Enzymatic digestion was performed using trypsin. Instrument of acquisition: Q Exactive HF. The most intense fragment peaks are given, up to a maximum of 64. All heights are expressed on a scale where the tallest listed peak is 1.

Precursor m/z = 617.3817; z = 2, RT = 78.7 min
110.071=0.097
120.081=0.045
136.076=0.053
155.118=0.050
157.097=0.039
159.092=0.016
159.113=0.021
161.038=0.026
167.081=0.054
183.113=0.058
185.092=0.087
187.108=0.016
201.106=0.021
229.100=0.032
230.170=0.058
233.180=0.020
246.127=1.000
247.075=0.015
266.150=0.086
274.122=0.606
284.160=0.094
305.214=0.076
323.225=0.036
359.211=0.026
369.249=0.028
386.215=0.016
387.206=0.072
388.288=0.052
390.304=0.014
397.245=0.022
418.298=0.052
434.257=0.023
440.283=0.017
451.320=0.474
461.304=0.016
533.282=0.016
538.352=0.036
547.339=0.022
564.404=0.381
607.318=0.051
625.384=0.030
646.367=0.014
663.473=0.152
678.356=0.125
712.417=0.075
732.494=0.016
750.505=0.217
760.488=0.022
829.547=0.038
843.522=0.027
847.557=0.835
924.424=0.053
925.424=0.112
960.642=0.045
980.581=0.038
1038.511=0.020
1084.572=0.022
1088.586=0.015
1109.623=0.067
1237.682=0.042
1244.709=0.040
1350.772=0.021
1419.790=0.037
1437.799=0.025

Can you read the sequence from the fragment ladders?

Since the precursor at m/z 617.3817 has charge 2+, its neutral mass is 1232.749 Da.

y ladder (C-terminus first), start = water + proton (19.018):
y1 451.320: +432.302 = K(+304.21)
y2 564.404: +113.084 = L/I
y3 663.473: +99.069 = V
y4 750.505: +87.032 = S
y5 847.557: +97.052 = P
y6 960.642: +113.085 = L/I
From the end of the y ladder to the whole peptide (MH+): 273.11 = a gap (could be C(+57.02) + L/I, or S + W, in either order)

The b-ion series, read from the N-terminus, with a start of 1.007 (one proton):
b2 274.122: +273.115 = a gap (could be C(+57.02) + L/I, or S + W, in either order)
b3 387.206: +113.084 = L/I

Sequence with mass gaps: [gap 273.115]LPSVLK[TMTpro]. Any L could be I.

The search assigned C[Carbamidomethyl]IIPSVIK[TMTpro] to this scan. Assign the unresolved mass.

C[Carbamidomethyl]I weighs 273.115, for the gap of 273.115.
Calculated mass 1232.749 Da; observed 1232.749 Da.

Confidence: secure
Fragment matches: PS-CO internal = 157.097, SV-CO internal = 159.113, PS-H2O internal = 167.081, PS internal = 185.092, SV internal = 187.108, a2 = 246.127, PSV-H2O internal = 266.150, b2 = 274.122, PSV internal = 284.160, cleaved tag = 305.214, a3 = 359.211, b3 = 387.206, IPSV internal = 397.245, y1 = 451.320, y2 = 564.404, y3 = 663.473, y4-H2O = 732.494, y4 = 750.505, y5-H2O = 829.547, y5 = 847.557, y6 = 960.642